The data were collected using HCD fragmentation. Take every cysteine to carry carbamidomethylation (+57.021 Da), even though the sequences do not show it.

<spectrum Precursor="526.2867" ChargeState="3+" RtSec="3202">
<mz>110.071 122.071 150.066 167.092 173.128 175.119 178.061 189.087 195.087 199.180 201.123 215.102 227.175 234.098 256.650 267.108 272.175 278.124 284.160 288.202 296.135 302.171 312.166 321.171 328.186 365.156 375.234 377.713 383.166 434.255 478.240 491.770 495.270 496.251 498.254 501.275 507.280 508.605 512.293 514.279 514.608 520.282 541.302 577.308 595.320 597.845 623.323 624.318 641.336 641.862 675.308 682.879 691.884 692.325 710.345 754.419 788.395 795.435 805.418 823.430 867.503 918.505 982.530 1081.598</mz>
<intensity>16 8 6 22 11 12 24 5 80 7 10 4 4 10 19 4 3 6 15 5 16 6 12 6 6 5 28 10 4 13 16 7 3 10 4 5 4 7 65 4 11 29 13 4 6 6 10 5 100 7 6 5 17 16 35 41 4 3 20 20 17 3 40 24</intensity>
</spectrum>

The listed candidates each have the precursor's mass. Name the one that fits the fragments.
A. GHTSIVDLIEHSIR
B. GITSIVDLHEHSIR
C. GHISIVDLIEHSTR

The peptide is GHTSIVDLIEHSIR (A).

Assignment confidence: near certain, 99%
Peak assignments: immonium H 110.071, a2 167.092, internal SI-CO 173.128, y1 175.119, internal TS 189.087, b2 195.087, internal LI-CO 199.180, internal SI 201.123, internal VD 215.102, internal LI 227.175, y4++ 256.650, internal EH 267.108, b3-H2O 278.124, internal TSI-H2O 284.160, y2 288.202, b3 296.135, internal TSI 302.171, y5-H2O++ 312.166, y5++ 321.171, internal IVD 328.186, b4-H2O 365.156, y3 375.234, y6++ 377.713, b4 383.166, y7++ 434.255, b5-H2O 478.240, y8++ 491.770, y4-NH3 495.270, b5 496.251, y13+++ 507.280, y4 512.293, parent-H2O+++ 520.282, y9++ 541.302, b6-H2O 577.308, b6 595.320, y10++ 597.845, y5-H2O 623.323, y5 641.336, y12-H2O++ 682.879, y12++ 691.884, b7 710.345, y6 754.419, a8 795.435, b8-H2O 805.418, b8 823.430, y7 867.503, b9-H2O 918.505, y8 982.530, y9 1081.598